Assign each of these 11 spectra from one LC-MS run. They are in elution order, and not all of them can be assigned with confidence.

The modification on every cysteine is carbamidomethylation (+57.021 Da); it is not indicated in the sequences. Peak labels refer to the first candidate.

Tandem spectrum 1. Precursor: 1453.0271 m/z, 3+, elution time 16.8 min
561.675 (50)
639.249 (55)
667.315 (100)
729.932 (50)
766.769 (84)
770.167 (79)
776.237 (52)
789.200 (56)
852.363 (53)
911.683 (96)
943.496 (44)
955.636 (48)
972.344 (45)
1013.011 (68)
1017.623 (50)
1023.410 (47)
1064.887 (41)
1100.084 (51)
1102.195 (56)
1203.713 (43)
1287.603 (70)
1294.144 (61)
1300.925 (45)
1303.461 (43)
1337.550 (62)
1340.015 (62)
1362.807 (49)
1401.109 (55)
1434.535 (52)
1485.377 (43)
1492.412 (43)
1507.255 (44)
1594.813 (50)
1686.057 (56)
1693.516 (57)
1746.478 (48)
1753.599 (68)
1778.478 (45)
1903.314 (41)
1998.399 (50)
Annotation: none made
Ranking: unassigned

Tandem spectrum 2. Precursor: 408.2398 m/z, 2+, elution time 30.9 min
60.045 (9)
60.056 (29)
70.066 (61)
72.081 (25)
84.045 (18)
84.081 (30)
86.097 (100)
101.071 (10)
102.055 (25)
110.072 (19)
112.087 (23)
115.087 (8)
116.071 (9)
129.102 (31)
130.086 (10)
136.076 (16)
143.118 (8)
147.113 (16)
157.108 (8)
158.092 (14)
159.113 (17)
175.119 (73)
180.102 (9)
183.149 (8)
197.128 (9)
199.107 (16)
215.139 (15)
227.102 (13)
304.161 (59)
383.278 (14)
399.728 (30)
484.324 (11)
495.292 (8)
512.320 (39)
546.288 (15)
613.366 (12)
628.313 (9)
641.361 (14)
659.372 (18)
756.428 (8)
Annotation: none made
Ranking: no reliable match

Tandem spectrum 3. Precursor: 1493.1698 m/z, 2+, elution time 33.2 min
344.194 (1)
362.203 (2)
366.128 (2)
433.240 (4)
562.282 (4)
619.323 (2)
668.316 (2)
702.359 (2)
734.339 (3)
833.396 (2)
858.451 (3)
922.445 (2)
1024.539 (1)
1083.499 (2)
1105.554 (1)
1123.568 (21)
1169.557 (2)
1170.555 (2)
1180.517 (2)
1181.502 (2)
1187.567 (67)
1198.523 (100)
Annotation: none made
Ranking: none found

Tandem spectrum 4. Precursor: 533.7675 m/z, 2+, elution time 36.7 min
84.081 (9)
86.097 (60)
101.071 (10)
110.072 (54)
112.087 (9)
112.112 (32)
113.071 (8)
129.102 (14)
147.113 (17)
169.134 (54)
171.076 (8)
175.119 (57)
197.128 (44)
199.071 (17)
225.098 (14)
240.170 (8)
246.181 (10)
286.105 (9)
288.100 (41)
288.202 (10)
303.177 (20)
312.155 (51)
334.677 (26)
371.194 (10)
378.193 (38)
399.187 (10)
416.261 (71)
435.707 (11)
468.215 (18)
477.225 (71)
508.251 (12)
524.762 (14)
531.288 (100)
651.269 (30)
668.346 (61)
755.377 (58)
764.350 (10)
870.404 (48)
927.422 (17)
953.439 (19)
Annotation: 175.12 [y1 +R], 303.18 [y2 +Q], 416.26 [y3 +I], 531.29 [y4 +D], 953.44 [y7 +YQM], 477.23 [y7²⁺], 651.27 [b5], 764.35 [b6 +I], 468.22 [y7-H2O²⁺], 524.76 [prec-H2O²⁺], 86.10 [imm(L/I)], 101.07 [imm(Q)], 112.09 [imm(R-NH3)]
Ranking:
1. IYQMDIQR (unlikely, 35%)
2. something else (likely, 65%)

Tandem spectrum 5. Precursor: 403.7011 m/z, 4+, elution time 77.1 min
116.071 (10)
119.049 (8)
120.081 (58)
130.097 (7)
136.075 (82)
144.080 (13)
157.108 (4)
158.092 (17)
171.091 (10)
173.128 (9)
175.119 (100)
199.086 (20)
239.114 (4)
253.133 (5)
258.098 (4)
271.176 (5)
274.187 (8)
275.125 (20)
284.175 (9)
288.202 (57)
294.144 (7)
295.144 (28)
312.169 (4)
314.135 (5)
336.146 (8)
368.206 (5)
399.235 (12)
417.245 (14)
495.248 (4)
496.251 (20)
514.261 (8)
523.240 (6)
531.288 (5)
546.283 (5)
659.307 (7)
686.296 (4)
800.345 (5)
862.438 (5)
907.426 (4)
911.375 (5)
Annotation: 175.12 [y1 +R], 417.25 [y3 +LE], 546.28 [y4 +E], 399.24 [b3 +ERL], 157.11 [y1-H2O], 158.09 [y1-NH3]
Ranking:
1. ERLQCHEIELER (possible, 50%)
2. something else (possible, 50%)

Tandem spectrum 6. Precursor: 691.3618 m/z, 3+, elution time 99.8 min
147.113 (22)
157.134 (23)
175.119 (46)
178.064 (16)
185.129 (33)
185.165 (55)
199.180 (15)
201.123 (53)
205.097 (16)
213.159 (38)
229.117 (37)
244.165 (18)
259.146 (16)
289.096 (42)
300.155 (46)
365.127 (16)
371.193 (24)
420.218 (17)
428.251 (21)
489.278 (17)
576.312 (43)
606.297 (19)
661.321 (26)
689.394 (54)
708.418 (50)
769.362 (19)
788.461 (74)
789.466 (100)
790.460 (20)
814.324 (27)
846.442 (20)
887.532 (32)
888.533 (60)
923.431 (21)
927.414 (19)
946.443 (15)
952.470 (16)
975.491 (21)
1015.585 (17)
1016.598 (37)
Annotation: none made
Ranking: not identified

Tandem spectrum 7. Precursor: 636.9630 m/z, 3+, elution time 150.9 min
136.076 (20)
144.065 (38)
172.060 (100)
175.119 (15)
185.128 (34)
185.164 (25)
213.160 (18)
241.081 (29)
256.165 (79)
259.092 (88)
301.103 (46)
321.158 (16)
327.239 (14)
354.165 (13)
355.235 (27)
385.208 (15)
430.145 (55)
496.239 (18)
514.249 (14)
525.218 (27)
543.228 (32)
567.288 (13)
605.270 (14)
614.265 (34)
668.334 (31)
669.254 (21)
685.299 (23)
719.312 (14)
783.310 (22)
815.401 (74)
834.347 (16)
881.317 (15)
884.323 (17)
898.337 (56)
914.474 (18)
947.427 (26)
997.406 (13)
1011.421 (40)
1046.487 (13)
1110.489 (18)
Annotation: none made
Ranking: no confident match

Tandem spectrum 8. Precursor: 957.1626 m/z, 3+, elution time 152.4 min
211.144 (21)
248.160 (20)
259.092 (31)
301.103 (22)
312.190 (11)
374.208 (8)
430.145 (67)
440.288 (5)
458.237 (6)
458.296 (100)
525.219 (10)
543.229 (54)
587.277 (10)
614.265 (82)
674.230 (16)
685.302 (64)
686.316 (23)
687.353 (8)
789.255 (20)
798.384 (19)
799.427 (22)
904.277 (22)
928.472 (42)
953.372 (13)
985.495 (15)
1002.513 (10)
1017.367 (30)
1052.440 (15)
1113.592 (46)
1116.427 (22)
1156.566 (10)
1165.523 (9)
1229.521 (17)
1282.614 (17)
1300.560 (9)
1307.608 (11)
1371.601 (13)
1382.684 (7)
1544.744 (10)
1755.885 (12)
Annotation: none made
Ranking: unknown

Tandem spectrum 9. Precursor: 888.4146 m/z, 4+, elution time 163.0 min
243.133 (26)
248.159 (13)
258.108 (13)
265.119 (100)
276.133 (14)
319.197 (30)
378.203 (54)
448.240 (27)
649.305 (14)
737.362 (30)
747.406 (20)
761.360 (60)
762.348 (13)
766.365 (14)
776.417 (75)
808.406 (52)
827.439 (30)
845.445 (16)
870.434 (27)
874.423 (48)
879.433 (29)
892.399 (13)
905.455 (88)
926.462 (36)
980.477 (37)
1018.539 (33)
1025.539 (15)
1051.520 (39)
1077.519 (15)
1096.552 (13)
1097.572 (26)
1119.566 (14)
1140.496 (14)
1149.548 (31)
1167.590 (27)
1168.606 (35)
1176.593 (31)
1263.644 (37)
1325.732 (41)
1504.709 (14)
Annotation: none made
Ranking: no confident match

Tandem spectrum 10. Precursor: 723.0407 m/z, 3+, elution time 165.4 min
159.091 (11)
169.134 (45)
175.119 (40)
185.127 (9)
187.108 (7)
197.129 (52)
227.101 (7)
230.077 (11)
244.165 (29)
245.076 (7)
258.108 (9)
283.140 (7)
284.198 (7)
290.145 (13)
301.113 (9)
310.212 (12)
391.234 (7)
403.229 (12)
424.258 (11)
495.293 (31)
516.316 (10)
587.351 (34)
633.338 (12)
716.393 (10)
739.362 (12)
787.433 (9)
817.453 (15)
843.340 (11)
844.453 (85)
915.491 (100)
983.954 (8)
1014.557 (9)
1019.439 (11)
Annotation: none made
Ranking: none found

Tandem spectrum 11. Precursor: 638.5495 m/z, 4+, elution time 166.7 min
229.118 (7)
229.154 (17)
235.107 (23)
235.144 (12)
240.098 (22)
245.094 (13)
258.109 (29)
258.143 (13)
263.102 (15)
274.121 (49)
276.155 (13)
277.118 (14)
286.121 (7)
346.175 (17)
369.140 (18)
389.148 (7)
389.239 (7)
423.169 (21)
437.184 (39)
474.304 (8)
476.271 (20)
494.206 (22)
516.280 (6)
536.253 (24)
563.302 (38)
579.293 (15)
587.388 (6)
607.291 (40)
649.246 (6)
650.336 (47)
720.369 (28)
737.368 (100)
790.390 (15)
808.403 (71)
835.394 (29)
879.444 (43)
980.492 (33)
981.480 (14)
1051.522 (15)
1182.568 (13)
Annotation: none made
Ranking: unidentified
Part of the spectrum fits: LCYVALDFEQEMATAASSSSLEK, 4+, precursor 638.30. Ions: 274.12 [b2], 276.16 [y2], 389.24 [y3], 437.18 [b3], 476.27 [y4], 536.25 [b4], 563.30 [y5], 607.29 [b5], 650.34 [y6], 737.37 [y7], 808.40 [y8], 879.44 [y9], 980.49 [y10], 1051.52 [y11], 1182.57 [y12]

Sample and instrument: Species sampled: Mus musculus. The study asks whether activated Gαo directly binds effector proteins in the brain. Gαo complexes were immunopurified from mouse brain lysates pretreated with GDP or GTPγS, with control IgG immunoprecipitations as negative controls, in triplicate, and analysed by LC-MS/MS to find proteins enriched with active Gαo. Experimental condition: material: whole brain lysate immunoprecipitate; treatment: control IgG IP; extract: gel plug in-gel tryptic digest. The proteins were cleaved with trypsin. Acquisition: HCD on Q Exactive Plus.